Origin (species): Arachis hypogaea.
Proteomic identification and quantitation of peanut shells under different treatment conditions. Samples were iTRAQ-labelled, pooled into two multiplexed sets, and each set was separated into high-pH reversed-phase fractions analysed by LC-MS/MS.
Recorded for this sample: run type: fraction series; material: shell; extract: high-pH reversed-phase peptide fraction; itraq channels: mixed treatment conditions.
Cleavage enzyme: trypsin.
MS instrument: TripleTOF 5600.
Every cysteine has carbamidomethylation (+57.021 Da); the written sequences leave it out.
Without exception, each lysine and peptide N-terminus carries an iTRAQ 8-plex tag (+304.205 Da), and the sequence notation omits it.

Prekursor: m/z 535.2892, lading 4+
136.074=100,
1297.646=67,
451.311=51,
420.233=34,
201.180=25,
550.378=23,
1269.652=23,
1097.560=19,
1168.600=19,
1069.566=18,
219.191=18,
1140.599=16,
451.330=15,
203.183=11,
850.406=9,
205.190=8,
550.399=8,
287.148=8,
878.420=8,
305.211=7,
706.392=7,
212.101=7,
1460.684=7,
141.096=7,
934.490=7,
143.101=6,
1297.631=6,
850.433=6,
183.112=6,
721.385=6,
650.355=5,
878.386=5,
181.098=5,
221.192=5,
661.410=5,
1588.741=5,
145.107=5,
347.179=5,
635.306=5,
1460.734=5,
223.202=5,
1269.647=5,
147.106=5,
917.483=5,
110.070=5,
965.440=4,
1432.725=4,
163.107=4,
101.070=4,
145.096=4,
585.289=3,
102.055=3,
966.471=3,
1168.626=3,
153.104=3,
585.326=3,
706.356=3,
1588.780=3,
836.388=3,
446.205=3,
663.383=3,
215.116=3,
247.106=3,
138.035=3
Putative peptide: DFRPGGYAEYQVK 99%
Monoisotopic mass: 2137.1418 Da | Mass error: -6.6 ppm | Share of listed intensity explained: 59% | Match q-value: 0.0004
Marked peaks:
101.070 → imm. Q
102.055 → imm. E
136.074 → imm. Y
212.101 → int PGG
305.211 → intact tag
420.233 → b1+
451.311 → y1+
550.378 → y2+
661.410 → y3-NH3+
706.392 → b3-NH3+
917.483 → b6-NH3+
934.490 → b6+
1069.566 → precursor++
1097.560 → b7+
1140.599 → a8+
1168.600 → b8+
1269.647 → a9+
1297.646 → b9+
1460.734 → b10+
1588.780 → b11+